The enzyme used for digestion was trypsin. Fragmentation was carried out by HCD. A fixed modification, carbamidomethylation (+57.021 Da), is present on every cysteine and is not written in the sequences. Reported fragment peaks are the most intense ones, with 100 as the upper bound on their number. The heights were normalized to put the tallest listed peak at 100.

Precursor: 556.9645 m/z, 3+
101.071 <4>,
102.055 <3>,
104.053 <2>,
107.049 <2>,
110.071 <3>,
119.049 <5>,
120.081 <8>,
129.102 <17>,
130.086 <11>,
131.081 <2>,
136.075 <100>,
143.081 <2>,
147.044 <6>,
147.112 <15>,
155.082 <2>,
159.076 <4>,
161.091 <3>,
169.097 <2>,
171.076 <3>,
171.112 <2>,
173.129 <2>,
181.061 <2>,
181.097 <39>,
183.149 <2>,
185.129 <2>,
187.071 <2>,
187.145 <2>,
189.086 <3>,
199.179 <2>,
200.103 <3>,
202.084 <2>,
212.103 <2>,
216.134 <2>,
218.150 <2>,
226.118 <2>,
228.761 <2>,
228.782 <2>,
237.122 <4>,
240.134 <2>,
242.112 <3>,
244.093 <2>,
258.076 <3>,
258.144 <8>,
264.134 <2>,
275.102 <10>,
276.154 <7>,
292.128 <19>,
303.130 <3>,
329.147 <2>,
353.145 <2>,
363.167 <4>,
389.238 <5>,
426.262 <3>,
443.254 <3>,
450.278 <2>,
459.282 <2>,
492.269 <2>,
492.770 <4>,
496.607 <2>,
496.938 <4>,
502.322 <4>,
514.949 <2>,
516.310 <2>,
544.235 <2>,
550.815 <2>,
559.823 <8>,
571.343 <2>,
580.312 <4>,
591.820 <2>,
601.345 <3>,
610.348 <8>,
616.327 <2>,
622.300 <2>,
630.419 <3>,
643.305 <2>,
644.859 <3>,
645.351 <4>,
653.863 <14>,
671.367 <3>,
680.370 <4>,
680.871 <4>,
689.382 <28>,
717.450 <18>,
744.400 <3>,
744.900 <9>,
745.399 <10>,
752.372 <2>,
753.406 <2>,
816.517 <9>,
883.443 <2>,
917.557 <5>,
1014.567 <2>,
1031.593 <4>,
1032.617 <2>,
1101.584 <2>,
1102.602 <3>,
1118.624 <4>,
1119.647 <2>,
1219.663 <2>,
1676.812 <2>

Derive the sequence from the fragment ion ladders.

Converting the precursor at m/z 556.9645 (3+) to neutral mass gives 1667.872 Da.

With water plus a proton (19.018) as the starting point, the y ladder from the C-terminus reads:
y1 147.112: +128.094 = K
y2 276.154: +129.042 = E
y3 389.238: +113.084 = L/I
y4 502.322: +113.084 = L/I
y5 630.419: +128.097 = K
y6 717.450: +87.031 = S
y7 816.517: +99.067 = V
y8 917.557: +101.040 = T
What is left from the last y ion to MH+: 751.32 = an unread stretch

b ions, from the N-terminus, starting at a proton (1.007):
b2 292.128: +291.121 = perhaps Q + Y (order unknown)
b3 363.167: +71.039 = A

From b 363.167, y 917.557 and the neutral mass: 389.16 = an unread stretch

From these steps alone: {291.121}A{389.16}TVSKLLEK. Each L may be isoleucine.

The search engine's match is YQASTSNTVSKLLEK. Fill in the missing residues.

- YQ: calculated 291.122, observed 291.121
- STSN: calculated 389.155, observed 389.16
The whole peptide comes to 1667.873 Da, against 1667.872 measured.

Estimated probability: 99%
Peak identities: 101.07 is immonium Q, 102.06 is immonium E, 129.10 is y1-H2O, 130.09 is y1-NH3, 131.08 is internal-AS-CO, 136.08 is immonium Y, 147.11 is y1, 159.08 is internal-AS, 161.09 is internal-ST-CO, 171.08 is internal-ST-H2O, 189.09 is internal-ST, 200.10 is internal-QA, 216.13 is internal-SK, 258.14 is y2-H2O, 264.13 is a2, 275.10 is b2-NH3, 276.15 is y2, 292.13 is b2, 303.13 is internal-TSN, 363.17 is b3, 389.24 is y3, 450.28 is y8-H2O++, 459.28 is y8++, 502.32 is y4, 516.31 is y9++, 550.82 is y10-H2O++, 559.82 is y10++, 601.35 is y11-H2O++, 610.35 is y11++, 630.42 is y5, 644.86 is y12-H2O++, 645.35 is y12-NH3++, 653.86 is y12++, 680.37 is y13-H2O++, 680.87 is y13-NH3++, 689.38 is y13++, 717.45 is y6, 744.40 is y14-H2O++, 744.90 is y14-NH3++, 745.40 is y14-NH3++ isotope, 753.41 is y14++, 816.52 is y7, 917.56 is y8, 1014.57 is y9-NH3